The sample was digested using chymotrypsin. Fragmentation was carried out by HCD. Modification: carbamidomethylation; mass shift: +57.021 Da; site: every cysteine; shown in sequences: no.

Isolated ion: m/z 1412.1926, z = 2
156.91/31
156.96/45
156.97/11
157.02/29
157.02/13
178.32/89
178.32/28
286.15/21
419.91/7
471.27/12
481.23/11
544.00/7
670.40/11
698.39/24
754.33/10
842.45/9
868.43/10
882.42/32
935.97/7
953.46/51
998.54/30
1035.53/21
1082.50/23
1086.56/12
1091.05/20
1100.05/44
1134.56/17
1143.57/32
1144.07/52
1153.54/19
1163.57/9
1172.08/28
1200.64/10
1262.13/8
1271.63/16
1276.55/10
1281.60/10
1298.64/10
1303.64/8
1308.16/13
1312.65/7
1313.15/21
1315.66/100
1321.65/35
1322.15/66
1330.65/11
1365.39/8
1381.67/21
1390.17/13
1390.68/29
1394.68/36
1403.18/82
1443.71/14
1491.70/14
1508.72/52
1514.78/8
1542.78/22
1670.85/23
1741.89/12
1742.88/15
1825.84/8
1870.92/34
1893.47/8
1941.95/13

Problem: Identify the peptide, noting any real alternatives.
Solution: REGKQVGSGVTTDQVQAEAKESGPTTY
Estimated confidence: 0.99

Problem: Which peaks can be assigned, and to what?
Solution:
481.23 y4
754.33 y7 +ESG
882.42 y8 +K
953.46 y9 +A
1082.50 y10 +E
1153.54 y11 +A
1281.60 y12 +Q
1508.72 y14 +QV
1825.84 y17 +TTD
286.15 b2 +RE
471.27 b4 +GK
698.39 b6 +QV
842.45 b8 +GS
998.54 b10 +GV
1200.64 b12 +TT
1315.66 b13 +D
1443.71 b14 +Q
1542.78 b15 +V
1670.85 b16 +Q
1741.89 b17 +A
1870.92 b18 +E
935.97 b18²⁺
1941.95 b19 +A
1035.53 b20²⁺ +K
1100.05 b21²⁺ +E
1143.57 b22²⁺ +S
1172.08 b23²⁺ +G
1321.65 b26²⁺ +PTT
1491.70 y14-NH3
1298.64 b13-NH3
1091.05 b21-H2O²⁺
1134.56 b22-H2O²⁺
1163.57 b23-NH3²⁺
1262.13 b25-H2O²⁺
1312.65 b26-H2O²⁺
1313.15 b26-NH3²⁺
670.40 a6
1514.78 a15
1403.18 prec-H2O²⁺
1144.07 b22²⁺+i
1322.15 b26²⁺+i
1742.88 b17+i

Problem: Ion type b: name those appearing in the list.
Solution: b2, b4, b6, b8, b10, b12, b13, b14, b15, b16, b17, b18, b19, b20, b21, b22, b23 and b26.

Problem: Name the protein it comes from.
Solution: Immunoglobulin heavy constant mu (IGHM, P01871), residues 150 to 176; number of other genes with the same peptide: 1.

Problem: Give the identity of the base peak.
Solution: m/z: 1315.66 | Ion: b13 | Description: the first 13 residues (REGKQVGSGVTTD), charge 1+

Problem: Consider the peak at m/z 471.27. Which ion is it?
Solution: The ion b4 accounts for m/z 471.27: the first 4 residues (REGK), charge 1+.